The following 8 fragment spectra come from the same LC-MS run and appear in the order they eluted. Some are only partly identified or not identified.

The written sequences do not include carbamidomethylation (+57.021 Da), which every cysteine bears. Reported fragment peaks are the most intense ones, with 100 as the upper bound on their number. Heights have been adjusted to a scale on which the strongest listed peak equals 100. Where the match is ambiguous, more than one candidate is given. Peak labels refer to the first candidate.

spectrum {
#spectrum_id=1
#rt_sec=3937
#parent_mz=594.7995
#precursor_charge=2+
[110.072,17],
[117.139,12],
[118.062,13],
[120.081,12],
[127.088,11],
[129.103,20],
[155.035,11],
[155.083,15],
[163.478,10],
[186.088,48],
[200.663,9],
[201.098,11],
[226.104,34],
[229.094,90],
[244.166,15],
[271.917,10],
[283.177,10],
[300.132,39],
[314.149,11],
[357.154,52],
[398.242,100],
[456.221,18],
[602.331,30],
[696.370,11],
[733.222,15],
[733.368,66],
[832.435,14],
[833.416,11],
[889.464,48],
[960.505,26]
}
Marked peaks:
m/z 244.166: y2
m/z 398.242: y4
m/z 602.331: y6
m/z 733.368: y7
m/z 832.435: y8
m/z 889.464: y9
m/z 960.505: y10
m/z 229.094: b2
m/z 300.132: b3
m/z 357.154: b4
m/z 456.221: b5
m/z 129.103: y1-H2O
m/z 283.177: y3-H2O
m/z 201.098: a2
m/z 127.088: int. PG-CO
m/z 155.083: int. PG
m/z 120.081: immonium F
Interpretation: [+43.0058]-GQAGVMGFPGPK (confidence 90%)
Cleavages seen: 7 of 11
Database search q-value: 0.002

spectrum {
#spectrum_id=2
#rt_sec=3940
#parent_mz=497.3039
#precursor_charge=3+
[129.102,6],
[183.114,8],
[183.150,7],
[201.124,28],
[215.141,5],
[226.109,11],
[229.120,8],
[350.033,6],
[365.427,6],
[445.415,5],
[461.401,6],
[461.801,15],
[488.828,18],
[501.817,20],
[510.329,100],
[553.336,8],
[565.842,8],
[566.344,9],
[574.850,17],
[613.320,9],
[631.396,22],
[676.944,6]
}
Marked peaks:
m/z 461.801: y7^2
m/z 510.329: y8^2
m/z 574.850: y9^2
m/z 631.396: y10^2
m/z 229.120: b2
m/z 501.817: y8-NH3^2
m/z 565.842: y9-H2O^2
m/z 566.344: y9-NH3^2
m/z 201.124: a2
Interpretation: EVIEPPK[+43.0058]IRLPR (confidence 35%)

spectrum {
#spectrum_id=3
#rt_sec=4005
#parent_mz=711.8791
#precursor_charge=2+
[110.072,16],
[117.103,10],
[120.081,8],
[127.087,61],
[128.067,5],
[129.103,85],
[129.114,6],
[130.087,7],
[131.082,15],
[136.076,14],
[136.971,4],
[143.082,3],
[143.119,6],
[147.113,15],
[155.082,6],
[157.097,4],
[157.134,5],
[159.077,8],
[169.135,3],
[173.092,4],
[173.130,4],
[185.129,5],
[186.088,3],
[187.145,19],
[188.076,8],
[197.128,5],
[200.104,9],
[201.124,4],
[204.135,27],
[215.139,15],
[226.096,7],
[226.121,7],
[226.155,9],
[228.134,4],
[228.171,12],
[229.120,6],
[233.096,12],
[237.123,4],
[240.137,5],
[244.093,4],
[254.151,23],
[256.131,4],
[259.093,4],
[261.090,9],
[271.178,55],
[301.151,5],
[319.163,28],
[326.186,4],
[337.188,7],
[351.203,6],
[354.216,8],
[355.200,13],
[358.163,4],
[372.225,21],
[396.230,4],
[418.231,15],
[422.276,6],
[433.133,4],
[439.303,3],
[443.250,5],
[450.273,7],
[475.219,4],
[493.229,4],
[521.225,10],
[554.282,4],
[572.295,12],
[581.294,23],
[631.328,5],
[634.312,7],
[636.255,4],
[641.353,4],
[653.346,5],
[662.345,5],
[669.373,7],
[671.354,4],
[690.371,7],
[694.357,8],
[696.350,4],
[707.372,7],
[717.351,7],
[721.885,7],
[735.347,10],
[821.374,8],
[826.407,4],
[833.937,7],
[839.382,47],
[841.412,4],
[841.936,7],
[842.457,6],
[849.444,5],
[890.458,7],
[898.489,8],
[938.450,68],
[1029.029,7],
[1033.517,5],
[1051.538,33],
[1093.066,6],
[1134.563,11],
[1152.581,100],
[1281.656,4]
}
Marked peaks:
m/z 147.113: y1
m/z 204.135: y2
m/z 319.163: y3
m/z 418.231: y4
m/z 581.294: y5
m/z 839.382: y7
m/z 938.450: y8
m/z 1051.538: y9
m/z 1152.581: y10
m/z 662.345: y11^2
m/z 271.178: b2
m/z 372.225: b3
m/z 842.457: b7
m/z 129.103: y1-H2O
m/z 130.087: y1-NH3
m/z 301.151: y3-H2O
m/z 821.374: y7-H2O
m/z 1033.517: y9-H2O
m/z 1134.563: y10-H2O
m/z 653.346: y11-H2O^2
m/z 254.151: b2-NH3
m/z 354.216: b3-H2O
m/z 355.200: b3-NH3
m/z 187.145: int. TI-CO
m/z 197.128: int. TI-H2O
m/z 201.124: int. VE-CO
m/z 215.139: int. TI
m/z 229.120: int. VE
m/z 259.093: int. EE
m/z 358.163: int. VEE
m/z 443.250: int. TIVE
m/z 521.225: int. VEEY
m/z 136.076: immonium Y
Interpretation: VK[+43.0058]TIVEEYVDGK (confidence 90%)
Cleavages seen: 10 of 11

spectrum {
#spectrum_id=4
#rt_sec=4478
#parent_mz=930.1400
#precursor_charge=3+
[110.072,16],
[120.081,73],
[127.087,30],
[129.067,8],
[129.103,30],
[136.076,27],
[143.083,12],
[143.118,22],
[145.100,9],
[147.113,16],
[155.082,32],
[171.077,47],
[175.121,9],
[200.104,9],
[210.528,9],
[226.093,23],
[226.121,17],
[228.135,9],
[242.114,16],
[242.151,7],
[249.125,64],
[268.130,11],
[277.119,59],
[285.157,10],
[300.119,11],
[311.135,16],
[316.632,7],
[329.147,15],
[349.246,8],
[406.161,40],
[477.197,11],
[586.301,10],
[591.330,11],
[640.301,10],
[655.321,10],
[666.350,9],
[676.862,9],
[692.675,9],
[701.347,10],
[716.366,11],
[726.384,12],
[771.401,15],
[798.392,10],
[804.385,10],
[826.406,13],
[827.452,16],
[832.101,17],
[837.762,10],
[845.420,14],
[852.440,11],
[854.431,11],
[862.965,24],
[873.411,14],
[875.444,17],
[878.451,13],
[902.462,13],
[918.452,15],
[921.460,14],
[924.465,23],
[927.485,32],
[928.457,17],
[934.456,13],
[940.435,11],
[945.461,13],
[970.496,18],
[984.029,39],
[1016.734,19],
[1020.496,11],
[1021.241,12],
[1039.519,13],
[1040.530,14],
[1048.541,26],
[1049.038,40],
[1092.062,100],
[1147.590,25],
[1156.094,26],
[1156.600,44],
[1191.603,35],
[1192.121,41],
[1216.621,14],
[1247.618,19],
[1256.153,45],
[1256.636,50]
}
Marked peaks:
m/z 147.113: y1
m/z 591.330: y10^2
m/z 827.452: y14^2
m/z 862.965: y15^2
m/z 927.485: y16^2
m/z 984.029: y17^2
m/z 1048.541: y18^2
m/z 1092.062: y19^2
m/z 1156.094: y20^2
m/z 1191.603: y21^2
m/z 1256.153: y22^2
m/z 837.762: y22^3
m/z 277.119: b2
m/z 406.161: b3
m/z 477.197: b4
m/z 1247.618: b22^2
m/z 129.103: y1-H2O
m/z 1147.590: y20-NH3^2
m/z 249.125: a2
m/z 311.135: int. EAQ-H2O
m/z 329.147: int. EAQ
m/z 120.081: immonium F
m/z 1049.038: y18^2 iso1
m/z 1156.600: y20^2 iso1
Interpretation: FEEAQSELEASQKETRSLSTELFK selected as M+1 (confidence 90%)
Cleavages seen: 12 of 23
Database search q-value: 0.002

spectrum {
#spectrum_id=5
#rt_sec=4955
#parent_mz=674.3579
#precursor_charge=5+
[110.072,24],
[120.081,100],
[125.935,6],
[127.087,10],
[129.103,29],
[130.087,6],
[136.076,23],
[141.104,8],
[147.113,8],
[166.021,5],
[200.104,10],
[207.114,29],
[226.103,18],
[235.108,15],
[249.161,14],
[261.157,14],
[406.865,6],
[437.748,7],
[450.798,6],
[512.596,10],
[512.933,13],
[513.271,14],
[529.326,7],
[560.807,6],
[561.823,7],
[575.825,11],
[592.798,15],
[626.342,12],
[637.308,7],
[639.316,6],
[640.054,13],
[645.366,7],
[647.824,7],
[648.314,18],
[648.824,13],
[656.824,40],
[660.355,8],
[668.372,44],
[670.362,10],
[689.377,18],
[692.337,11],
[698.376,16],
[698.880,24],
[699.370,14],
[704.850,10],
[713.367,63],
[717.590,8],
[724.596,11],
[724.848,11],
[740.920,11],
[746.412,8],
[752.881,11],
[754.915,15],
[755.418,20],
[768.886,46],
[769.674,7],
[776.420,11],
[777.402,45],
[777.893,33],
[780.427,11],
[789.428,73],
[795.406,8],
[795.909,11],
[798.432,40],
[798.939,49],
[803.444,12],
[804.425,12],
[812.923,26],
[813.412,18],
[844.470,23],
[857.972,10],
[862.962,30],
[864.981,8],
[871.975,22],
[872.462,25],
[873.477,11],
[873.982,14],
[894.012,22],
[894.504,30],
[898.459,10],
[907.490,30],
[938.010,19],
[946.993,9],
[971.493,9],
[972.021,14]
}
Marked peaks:
m/z 147.113: y1
m/z 261.157: y2
m/z 592.798: y9^2
m/z 656.824: y10^2
m/z 713.367: y11^2
m/z 777.402: y12^2
m/z 812.923: y13^2
m/z 803.444: b7
m/z 575.825: b10^2
m/z 626.342: b11^2
m/z 698.376: b13^2
m/z 754.915: b14^2
m/z 798.432: b15^2
m/z 871.975: b16^2
m/z 907.490: b17^2
m/z 804.425: b22^3
m/z 129.103: y1-H2O
m/z 130.087: y1-NH3
m/z 647.824: y10-H2O^2
m/z 648.314: y10-NH3^2
m/z 704.850: y11-NH3^2
m/z 768.886: y12-NH3^2
m/z 689.377: b13-H2O^2
m/z 746.412: b14-NH3^2
m/z 789.428: b15-H2O^2
m/z 862.962: b16-H2O^2
m/z 249.161: a2
m/z 200.104: int. AQ
m/z 207.114: int. SF-CO
m/z 235.108: int. SF
m/z 110.072: immonium H
m/z 120.081: immonium F
m/z 136.076: immonium Y
m/z 698.880: b13^2 iso1
m/z 755.418: b14^2 iso1
m/z 798.939: b15^2 iso1
Interpretation: YLAERVAPLHTSGLSFAQLQDLCRELHNK selected as M+1 (confidence 90%) / YLAERVAPLHTSGLSFAQ[+0.9840]LQDLCRELHNK (confidence 10%)
Cleavages seen: 14 of 28
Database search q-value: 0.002

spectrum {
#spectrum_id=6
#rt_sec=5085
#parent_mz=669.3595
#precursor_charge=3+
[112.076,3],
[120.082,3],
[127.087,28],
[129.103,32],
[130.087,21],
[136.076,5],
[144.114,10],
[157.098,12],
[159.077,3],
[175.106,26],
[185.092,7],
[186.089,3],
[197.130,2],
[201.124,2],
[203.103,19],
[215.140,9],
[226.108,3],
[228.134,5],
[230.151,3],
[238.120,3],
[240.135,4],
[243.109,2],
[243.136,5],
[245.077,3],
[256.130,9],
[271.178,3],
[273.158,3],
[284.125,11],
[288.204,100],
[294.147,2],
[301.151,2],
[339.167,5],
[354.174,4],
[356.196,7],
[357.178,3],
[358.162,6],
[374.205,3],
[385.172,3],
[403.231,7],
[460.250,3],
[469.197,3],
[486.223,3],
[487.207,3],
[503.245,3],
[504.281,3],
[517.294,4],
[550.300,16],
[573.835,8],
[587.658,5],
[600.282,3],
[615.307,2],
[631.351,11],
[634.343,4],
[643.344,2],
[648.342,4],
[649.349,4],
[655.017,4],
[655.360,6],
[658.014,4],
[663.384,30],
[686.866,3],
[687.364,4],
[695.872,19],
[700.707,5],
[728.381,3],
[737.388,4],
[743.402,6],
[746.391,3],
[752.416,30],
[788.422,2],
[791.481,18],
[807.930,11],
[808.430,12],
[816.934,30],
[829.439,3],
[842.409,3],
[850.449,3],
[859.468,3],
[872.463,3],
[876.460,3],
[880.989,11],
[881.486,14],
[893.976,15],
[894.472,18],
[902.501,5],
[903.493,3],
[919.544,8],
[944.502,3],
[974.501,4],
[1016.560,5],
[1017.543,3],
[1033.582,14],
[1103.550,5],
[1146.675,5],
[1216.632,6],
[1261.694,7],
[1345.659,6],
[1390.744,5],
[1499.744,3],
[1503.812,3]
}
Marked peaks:
m/z 288.204: y2
m/z 403.231: y3
m/z 550.300: y4
m/z 663.384: y5
m/z 791.481: y6
m/z 919.544: y7
m/z 1033.582: y8
m/z 517.294: y8^2
m/z 1146.675: y9
m/z 573.835: y9^2
m/z 1261.694: y10
m/z 631.351: y10^2
m/z 1390.744: y11
m/z 695.872: y11^2
m/z 1503.812: y12
m/z 752.416: y12^2
m/z 816.934: y13^2
m/z 203.103: b2
m/z 374.205: b3
m/z 503.245: b4
m/z 271.178: y2-NH3
m/z 1016.560: y8-NH3
m/z 686.866: y11-H2O^2
m/z 687.364: y11-NH3^2
m/z 743.402: y12-H2O^2
m/z 807.930: y13-H2O^2
m/z 808.430: y13-NH3^2
m/z 893.976: y14-NH3^2
m/z 944.502: y15-NH3^2
m/z 185.092: b2-H2O
m/z 356.196: b3-H2O
m/z 357.178: b3-NH3
m/z 486.223: b4-NH3
m/z 175.106: a2
m/z 215.140: int. EL-CO
m/z 228.134: int. LN
m/z 243.109: int. NQ
m/z 243.136: int. EL
m/z 245.077: int. ED
m/z 273.158: int. TK[+43.0058]
m/z 301.151: int. K[+43.0058]E
m/z 358.162: int. LED
m/z 487.207: int. ELED
m/z 504.281: int. KLFD
m/z 120.082: immonium F
m/z 894.472: y14-NH3^2 iso1
Interpretation: TTK[+43.0058]ELEDLNQKLFDLR (confidence 90%)
Cleavages seen: 13 of 15
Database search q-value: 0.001

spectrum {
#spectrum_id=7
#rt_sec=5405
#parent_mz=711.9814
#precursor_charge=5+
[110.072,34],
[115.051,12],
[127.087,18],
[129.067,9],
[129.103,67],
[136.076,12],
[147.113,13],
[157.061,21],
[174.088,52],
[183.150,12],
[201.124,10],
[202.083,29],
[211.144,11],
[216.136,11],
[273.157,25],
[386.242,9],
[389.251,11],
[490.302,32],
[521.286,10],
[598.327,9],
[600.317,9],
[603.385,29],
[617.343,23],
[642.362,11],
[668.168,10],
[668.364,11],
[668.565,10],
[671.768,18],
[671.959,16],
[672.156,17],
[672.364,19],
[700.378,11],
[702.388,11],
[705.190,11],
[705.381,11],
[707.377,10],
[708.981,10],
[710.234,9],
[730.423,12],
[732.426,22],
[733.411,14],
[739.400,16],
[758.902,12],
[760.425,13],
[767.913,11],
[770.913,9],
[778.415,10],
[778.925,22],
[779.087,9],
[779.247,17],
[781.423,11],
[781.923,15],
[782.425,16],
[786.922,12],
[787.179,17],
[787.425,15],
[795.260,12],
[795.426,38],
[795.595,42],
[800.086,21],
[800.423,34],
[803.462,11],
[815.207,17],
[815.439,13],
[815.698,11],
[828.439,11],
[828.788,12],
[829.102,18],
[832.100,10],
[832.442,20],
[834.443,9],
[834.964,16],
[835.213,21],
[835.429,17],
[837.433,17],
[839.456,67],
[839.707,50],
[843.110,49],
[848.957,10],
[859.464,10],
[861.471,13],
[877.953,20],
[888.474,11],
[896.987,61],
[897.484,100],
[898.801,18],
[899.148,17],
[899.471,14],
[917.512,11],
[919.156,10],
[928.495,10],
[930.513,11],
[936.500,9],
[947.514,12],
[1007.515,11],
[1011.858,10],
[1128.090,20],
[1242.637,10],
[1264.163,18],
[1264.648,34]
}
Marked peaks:
m/z 147.113: y1
m/z 896.987: y17^2
m/z 598.327: y17^3
m/z 947.514: y18^2
m/z 202.083: b2
m/z 129.103: y1-H2O
m/z 815.439: y7-NH3
m/z 839.456: y16-H2O^2
m/z 888.474: y17-NH3^2
m/z 1007.515: y19-NH3^2
m/z 1128.090: b22-H2O^2
m/z 174.088: a2
m/z 110.072: immonium H
m/z 136.076: immonium Y
m/z 897.484: y17^2 iso1
Interpretation: NSPLISHLSLYDIAHTPGVAADLSHIETRAEVK selected as M+1 (confidence 55%)

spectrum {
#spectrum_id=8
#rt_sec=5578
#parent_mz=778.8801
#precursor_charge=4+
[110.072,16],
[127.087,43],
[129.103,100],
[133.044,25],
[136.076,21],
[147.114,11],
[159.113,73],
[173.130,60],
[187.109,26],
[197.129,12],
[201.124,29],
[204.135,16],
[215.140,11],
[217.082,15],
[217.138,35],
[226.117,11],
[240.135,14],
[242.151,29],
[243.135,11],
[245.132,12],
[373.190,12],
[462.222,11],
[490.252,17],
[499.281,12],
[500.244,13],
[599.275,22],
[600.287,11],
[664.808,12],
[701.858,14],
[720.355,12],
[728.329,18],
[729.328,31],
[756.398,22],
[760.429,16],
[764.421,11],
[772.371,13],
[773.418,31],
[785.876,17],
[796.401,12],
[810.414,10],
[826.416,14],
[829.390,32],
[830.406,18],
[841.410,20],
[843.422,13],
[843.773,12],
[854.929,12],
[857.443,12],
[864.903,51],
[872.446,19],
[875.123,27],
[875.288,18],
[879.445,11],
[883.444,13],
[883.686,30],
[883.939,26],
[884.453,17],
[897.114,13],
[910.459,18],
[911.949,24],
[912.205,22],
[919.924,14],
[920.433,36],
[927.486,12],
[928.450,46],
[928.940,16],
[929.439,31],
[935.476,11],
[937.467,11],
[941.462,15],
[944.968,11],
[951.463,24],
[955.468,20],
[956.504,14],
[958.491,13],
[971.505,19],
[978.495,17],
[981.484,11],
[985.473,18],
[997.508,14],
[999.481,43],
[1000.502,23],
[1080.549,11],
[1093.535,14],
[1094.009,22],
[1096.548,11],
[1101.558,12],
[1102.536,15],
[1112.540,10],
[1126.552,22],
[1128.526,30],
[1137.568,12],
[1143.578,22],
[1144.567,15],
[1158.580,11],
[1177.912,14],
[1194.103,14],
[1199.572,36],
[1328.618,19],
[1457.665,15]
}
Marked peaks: none
Interpretation: no reliable match

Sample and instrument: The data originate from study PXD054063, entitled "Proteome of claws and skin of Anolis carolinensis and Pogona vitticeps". The study's record names Anolis carolinensis and Pogona vitticeps. Tissue lysed in urea/thiourea/CHAPSO/DTT at 70 °C, homogenized, reduced, alkylated, SP3 bead cleanup, trypsin/LysC digestion, SPE; nano-LC Ultimate 3000 with Orbitrap Exploris 480 and FAIMS. Sample details: material: back skin. Proteins were subjected to digestion with trypsin. Fragmentation: HCD; instrument: Orbitrap Exploris 480.